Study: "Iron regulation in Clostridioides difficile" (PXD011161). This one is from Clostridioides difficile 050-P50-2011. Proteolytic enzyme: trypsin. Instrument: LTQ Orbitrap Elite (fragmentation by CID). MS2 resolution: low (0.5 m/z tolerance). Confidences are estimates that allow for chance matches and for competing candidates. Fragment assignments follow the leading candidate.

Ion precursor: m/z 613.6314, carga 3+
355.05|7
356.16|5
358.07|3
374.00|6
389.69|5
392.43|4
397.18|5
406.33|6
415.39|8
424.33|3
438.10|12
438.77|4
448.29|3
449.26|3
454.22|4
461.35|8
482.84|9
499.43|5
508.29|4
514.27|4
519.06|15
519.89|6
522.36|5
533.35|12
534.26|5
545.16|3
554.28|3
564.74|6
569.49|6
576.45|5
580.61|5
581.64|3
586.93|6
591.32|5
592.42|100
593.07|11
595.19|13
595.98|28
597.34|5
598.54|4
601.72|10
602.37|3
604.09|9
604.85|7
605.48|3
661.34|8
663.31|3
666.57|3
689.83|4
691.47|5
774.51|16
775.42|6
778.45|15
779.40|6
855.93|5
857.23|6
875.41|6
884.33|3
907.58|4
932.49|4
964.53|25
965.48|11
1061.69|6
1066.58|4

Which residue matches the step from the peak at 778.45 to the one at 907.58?
The spacing comes out at 129.13. That corresponds to glutamate (E), residue mass 129.04.

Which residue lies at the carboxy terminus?
Lysine (K).

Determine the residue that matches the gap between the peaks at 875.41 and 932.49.
The separation is 57.08, consistent with glycine (G) at residue mass 57.02.

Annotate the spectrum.
y9 = 964.53, b6 = 774.51, y7 = 778.45, y10(2+) = 533.35, y9 M+1 = 965.48, y9(2+) = 482.84, y4 = 461.35, b5 = 661.34, y7 M+1 = 779.40, b9 = 1061.69, b6 M+1 = 775.42, b7 = 875.41, y5 = 576.45, y6 = 691.47, b4 = 514.27, b12(2+) = 689.83, b8 = 932.49, y8 = 907.58, y8(2+) = 454.22

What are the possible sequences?
IREDM(+15.99)LTGESDDVSKK - 99%

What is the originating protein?
P-type Ca(2+) transporter (BN1095_260025, A0A069A961), residues 171 to 186 (shared; other genes: 3).

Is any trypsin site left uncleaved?
The sequence shows 2: after R2 and K15.